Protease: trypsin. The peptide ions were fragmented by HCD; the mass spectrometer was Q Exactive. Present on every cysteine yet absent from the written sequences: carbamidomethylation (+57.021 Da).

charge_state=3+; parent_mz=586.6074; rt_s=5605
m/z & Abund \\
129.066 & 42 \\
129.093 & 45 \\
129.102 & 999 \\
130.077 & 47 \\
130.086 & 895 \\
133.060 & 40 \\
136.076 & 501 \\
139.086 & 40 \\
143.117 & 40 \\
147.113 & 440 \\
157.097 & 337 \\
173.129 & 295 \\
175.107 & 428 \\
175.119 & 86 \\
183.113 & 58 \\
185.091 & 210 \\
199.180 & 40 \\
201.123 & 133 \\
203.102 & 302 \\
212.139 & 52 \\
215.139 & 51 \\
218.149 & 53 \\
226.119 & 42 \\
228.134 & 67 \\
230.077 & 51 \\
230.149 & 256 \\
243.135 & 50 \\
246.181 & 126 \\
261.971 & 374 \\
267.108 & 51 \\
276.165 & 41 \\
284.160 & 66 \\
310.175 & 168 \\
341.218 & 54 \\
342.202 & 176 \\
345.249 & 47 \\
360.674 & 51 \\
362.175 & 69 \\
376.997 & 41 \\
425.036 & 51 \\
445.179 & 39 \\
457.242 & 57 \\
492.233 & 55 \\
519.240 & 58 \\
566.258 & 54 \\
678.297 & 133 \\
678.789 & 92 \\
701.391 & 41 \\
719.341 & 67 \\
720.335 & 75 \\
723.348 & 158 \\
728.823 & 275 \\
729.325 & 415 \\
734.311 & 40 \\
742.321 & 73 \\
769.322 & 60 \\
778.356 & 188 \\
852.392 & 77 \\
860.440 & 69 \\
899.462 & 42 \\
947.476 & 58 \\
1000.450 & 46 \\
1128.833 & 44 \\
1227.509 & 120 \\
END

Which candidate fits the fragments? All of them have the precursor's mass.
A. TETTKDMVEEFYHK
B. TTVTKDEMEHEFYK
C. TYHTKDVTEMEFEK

The answer is B.

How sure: 99%
Fragment ions: 147.113 -> y1; 310.175 -> y2; 457.242 -> y3; 723.348 -> y5; 362.175 -> y5^2+; 852.392 -> y6; 1227.509 -> y9; 678.297 -> y10^2+; 728.823 -> y11^2+; 778.356 -> y12^2+; 519.240 -> y12^3+; 203.102 -> b2; 129.102 -> y1-18; 130.086 -> y1-17; 185.091 -> b2-18; 284.160 -> b3-18; 175.107 -> a2; 173.129 -> int TV-28; 183.113 -> int TV-18; 201.123 -> int TV; 212.139 -> int TK-18; 230.149 -> int TK; 267.108 -> int EH; 136.076 -> Y immonium; 729.325 -> y11^2+ M+1